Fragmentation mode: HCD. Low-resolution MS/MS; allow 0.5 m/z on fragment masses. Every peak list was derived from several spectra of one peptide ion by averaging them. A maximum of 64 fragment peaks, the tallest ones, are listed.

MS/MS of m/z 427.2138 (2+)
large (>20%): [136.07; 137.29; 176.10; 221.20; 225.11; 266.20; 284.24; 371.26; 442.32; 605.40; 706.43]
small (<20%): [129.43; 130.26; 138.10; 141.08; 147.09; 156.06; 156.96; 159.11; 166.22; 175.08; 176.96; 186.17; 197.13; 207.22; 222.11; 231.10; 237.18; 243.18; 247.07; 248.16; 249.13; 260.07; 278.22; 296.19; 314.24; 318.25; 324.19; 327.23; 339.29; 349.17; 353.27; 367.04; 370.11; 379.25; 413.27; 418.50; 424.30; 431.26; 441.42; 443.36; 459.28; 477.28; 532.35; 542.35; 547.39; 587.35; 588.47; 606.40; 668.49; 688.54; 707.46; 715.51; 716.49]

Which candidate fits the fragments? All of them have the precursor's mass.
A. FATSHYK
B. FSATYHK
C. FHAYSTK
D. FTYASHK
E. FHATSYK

D: FTYASHK.

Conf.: 99%
Labelled peaks:
- 136.07: imm Y
- 147.09: y1
- 221.20: a2
- 231.10: b2-H2O
- 249.13: b2
- 266.20: y2-H2O
- 284.24: y2
- 353.27: y3-H2O
- 371.26: y3
- 424.30: y4-H2O
- 442.32: y4
- 443.36: y4 isotope
- 542.35: a5
- 587.35: y5-H2O
- 588.47: y5-H2O isotope
- 605.40: y5
- 606.40: y5 isotope
- 706.43: y6